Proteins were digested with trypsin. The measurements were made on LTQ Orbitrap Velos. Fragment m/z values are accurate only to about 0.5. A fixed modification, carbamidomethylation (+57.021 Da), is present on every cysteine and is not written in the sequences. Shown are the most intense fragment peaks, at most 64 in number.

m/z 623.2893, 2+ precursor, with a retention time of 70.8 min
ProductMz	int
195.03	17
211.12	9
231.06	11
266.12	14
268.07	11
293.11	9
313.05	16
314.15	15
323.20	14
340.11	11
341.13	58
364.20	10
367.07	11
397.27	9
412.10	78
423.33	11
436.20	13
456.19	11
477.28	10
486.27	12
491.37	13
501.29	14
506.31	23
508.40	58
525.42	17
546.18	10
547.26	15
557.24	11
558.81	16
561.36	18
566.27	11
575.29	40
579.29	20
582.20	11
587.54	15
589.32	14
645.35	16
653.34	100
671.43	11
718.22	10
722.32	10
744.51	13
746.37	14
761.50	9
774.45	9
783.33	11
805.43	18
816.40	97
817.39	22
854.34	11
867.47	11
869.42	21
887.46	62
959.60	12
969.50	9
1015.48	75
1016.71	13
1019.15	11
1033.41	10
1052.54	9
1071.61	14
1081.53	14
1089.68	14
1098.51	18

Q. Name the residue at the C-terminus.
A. Lysine, symbol K.

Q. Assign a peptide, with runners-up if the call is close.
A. ETGAAYFETEK, 99%

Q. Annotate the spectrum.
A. 231.06 b(2), 341.13 b(4)-H2O, 506.31 y(4), 508.40 y(9)++, 558.81 y(10)++, 575.29 b(6)-H2O, 653.34 y(5), 722.32 b(7)-H2O, 816.40 y(6), 817.39 y(6) isotope, 869.42 b(8), 887.46 y(7), 1015.48 y(9), 1081.53 b(10)-H2O, 1098.51 y(10)-H2O

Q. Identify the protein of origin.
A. Eukaryotic_release_factor_3_putative/GeneDB:LmjF. 11.1170 (LDHU3_11.1390, A0A6J8F662), residues 386 to 396; the same sequence is also encoded elsewhere (other genes: 3).

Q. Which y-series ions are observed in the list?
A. y4, y5, y6, y7, y9 and y10.

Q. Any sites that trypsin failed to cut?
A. Count: 0.